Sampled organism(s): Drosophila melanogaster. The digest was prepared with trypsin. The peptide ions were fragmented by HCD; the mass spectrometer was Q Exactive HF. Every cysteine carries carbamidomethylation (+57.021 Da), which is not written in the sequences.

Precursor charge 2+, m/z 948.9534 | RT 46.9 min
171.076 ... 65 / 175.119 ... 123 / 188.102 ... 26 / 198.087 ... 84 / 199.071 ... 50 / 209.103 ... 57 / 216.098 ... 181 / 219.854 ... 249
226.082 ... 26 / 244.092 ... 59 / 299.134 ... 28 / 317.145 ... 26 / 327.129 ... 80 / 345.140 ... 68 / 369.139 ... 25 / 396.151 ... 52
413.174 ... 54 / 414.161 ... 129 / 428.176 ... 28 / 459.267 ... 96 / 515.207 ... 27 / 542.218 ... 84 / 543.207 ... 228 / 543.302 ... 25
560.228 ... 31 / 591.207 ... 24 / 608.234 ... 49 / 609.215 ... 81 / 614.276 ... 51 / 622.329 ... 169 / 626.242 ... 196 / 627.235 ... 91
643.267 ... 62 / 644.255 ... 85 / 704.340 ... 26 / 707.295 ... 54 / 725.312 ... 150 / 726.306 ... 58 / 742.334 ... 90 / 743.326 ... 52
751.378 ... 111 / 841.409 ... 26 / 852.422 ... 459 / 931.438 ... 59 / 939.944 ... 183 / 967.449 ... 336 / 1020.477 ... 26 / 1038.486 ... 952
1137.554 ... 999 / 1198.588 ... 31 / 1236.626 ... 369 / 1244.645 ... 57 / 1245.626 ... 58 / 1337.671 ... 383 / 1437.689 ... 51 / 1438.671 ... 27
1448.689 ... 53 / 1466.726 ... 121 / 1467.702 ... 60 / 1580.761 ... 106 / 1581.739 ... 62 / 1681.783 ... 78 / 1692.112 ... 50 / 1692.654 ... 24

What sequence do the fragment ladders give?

Since the precursor at m/z 948.9534 has charge 2+, its neutral mass is 1895.892 Da.

From a start of water plus a proton (19.018), the y ions read from the C-terminal end:
y1 175.119: +156.101 = R
y? 459.267: +284.148 = perhaps Q + R (order unknown)
y? 622.329: +163.062 = Y
y? 751.378: +129.049 = E
y? 852.422: +101.044 = T
y? 967.449: +115.027 = D
y? 1038.486: +71.037 = A
y? 1137.554: +99.068 = V
y? 1236.626: +99.072 = V
y? 1337.671: +101.045 = T
y? 1466.726: +129.055 = E
y? 1580.761: +114.035 = N
From the final y ion to the full peptide (MH+): 316.14 = perhaps C(+57.02) + R (order unknown)

Start at 1.007 (a proton) and follow the b series from the N-terminus:
b2 216.098: +215.091 = perhaps N + T, or Q + S (order unknown)
b3 317.145: +101.047 = T
b5 560.228: +243.083 = perhaps D + Q, or E + N, or G + W (order unknown)

So far the sequence reads [215.091 Da]TNETVVADTEY[284.148 Da]R, with masses in place of the unread parts.

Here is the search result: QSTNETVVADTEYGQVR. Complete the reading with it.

215.091: QS, 215.091 by calculation
284.148: GQV, 284.148 by calculation
Whole peptide: calculated 1895.886 Da, measured 1895.892.

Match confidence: confident
Assigned peaks: 175.119 -> y1, 459.267 -> y4, 622.329 -> y5, 751.378 -> y6, 852.422 -> y7, 967.449 -> y8, 1038.486 -> y9, 1137.554 -> y10, 1236.626 -> y11, 1337.671 -> y12, 1466.726 -> y13, 1580.761 -> y14, 1681.783 -> y15, 841.409 -> y15++, 216.098 -> b2, 317.145 -> b3, 560.228 -> b5, 1020.477 -> y9-H2O, 1448.689 -> y13-H2O, 198.087 -> b2-H2O, 199.071 -> b2-NH3, 299.134 -> b3-H2O, 413.174 -> b4-H2O, 414.161 -> b4-NH3, 542.218 -> b5-H2O, 543.207 -> b5-NH3, 643.267 -> b6-H2O, 644.255 -> b6-NH3, 742.334 -> b7-H2O, 743.326 -> b7-NH3, 188.102 -> a2, 939.944 -> parent-H2O++, 226.082 -> internal NE-H2O, 244.092 -> internal NE, 327.129 -> internal TNE-H2O, 345.140 -> internal TNE